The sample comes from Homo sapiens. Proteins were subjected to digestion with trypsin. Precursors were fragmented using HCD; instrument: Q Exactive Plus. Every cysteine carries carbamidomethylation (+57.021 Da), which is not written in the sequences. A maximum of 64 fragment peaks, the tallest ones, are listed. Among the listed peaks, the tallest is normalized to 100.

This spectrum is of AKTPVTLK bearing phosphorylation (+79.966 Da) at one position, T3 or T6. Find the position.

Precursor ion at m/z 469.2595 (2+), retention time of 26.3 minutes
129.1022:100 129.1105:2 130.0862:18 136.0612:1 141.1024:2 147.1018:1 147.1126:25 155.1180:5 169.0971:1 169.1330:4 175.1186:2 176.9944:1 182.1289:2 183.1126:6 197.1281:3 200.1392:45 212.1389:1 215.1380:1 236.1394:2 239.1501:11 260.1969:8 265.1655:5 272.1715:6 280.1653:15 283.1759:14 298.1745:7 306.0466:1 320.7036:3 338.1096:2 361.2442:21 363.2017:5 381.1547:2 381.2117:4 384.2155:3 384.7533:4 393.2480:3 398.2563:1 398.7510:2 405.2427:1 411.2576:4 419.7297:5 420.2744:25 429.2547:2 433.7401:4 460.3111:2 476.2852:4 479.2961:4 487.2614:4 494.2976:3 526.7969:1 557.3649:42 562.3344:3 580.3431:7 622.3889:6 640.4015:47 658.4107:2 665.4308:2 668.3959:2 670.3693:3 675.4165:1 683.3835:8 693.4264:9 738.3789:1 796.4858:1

The observation of y3 at 361.2442, b3 at 381.1547 and y5 at 557.3649 is consistent with T3 and inconsistent with T6. T3 carries the modification: AKT(+79.97)PVTLK.

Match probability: 0.99
Fragment ions: 147.1126: y1, 260.1969: y2, 361.2442: y3, 460.3111: y4, 557.3649: y5, 738.3789: y6, 433.7401: y7(2+), 200.1392: b2, 381.1547: b3, 129.1022: y1-H2O, 130.0862: y1-NH3, 640.4015: y6-H3PO4, 320.7036: y6-H3PO4(2+), 384.7533: y7-H3PO4(2+), 182.1289: b2-H2O, 183.1126: b2-NH3, 283.1759: b3-H3PO4, 479.2961: b5-H3PO4, 580.3431: b6-H3PO4, 693.4264: b7-H3PO4, 420.2744: precursor-H3PO4(2+), 169.1330: internal-PV-CO, 197.1281: internal-PV, 215.1380: internal-TL, 280.1653: internal-PVT-H2O, 298.1745: internal-PVT, 411.2576: internal-PVTL